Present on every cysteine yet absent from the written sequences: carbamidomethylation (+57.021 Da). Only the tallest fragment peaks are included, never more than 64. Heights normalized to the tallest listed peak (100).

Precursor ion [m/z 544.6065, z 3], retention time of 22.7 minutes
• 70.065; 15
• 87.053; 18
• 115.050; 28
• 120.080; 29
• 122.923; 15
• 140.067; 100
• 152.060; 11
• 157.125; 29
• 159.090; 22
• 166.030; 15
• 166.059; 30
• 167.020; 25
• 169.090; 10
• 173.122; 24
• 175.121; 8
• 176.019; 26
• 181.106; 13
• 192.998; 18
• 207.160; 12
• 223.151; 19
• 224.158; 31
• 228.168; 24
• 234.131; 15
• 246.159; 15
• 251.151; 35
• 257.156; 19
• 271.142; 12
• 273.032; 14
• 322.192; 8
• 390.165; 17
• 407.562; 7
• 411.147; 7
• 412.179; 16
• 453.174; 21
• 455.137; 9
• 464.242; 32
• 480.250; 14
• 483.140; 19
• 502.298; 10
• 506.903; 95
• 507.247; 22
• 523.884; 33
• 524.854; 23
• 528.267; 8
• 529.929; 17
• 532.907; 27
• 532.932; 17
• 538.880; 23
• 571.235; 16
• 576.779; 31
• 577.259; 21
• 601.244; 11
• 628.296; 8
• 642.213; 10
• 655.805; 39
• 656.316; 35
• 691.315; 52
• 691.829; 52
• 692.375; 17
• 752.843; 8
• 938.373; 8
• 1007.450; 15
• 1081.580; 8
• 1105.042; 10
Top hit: IHASAGGGAFDRDTTR (90%)
Modifications: none
Chemical formula: C67H106N24O24
Error: +10.1 ppm
Matched intensity: 17%
Bond coverage: 5 of 15
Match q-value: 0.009
Protein's organism: Haloferax mediterranei
Neutral mass: 1630.798 Da
Order not fixed by the main ion series: I1-H2, S4-A5, G6-D13
Peak labels:
  120.080 imm(F)
  175.121 y_1
  223.151 a_2
  251.151 b_2
  322.192 b_3
  480.250 b_5
  576.779 y_11 2+
  628.296 b_13 2+
  655.805 y_13 2+
  691.315 y_14 2+

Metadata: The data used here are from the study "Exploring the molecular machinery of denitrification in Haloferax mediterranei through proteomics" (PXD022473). The sample derives from Haloferax mediterranei ATCC 33500. The sample: strain: R-4 (ATCC 33500); material: membrane fraction (detergent micelles); genotype: wild type; treatment: anaerobic with 50 mM nitrate (denitrifying); time: 6 days anaerobic incubation; medium: 20% salt water with 0.5% yeast extract; extract: Triton X-100 solubilised membrane proteins; method: reversed-phase peptide LC, positive ESI QTOF, Auto MS/MS. Digestion enzyme: trypsin. Precursor fragmentation: CID.